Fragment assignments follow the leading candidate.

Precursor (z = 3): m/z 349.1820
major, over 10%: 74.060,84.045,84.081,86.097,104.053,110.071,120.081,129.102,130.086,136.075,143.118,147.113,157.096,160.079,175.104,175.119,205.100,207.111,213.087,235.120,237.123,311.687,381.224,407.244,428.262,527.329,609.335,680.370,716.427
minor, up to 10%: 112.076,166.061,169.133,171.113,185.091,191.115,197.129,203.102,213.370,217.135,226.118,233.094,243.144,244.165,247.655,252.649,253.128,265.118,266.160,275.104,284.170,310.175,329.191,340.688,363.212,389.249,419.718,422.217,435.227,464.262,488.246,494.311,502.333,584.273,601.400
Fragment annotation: 86.097 is imm L/I; 136.075 is imm Y; 74.060 is y1^2; 130.086 is y1-NH3; 129.102 is y1-H2O; 381.224 is y3; 84.081 is imm K-NH3; 110.071 is imm H; 237.123 is internal-TY-CO; 147.113 is y1; 680.370 is y6; 235.120 is internal-PH; 609.335 is y5; 284.170 is y2; 203.102 is b2; 494.311 is y4; 185.091 is b2-H2O; 247.655 is y4^2; 266.160 is y2-H2O; 363.212 is y3-H2O; 265.118 is internal-TY; 340.688 is y6^2; 191.115 is y3^2; 422.217 is y7^2
Candidate: TTYADLPHK
Reliability: 99%
Mass error: +0.2 ppm
Matched intensity: 53%
Cleavages seen: 7 of 8
Neutral mass: 1044.524 Da

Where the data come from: Source species: Maribacter sp. MAR_2009_72. The sample: strain: MAR_2009_72 (DSM 29384); material: cells; medium: HaHa_100V with 0.3 g/L casamino acids; treatment: galactose; dose: 2 g/L; time: harvest at OD600 0.25. Cleaved with trypsin. MS/MS on Q Exactive HF, fragmentation by HCD.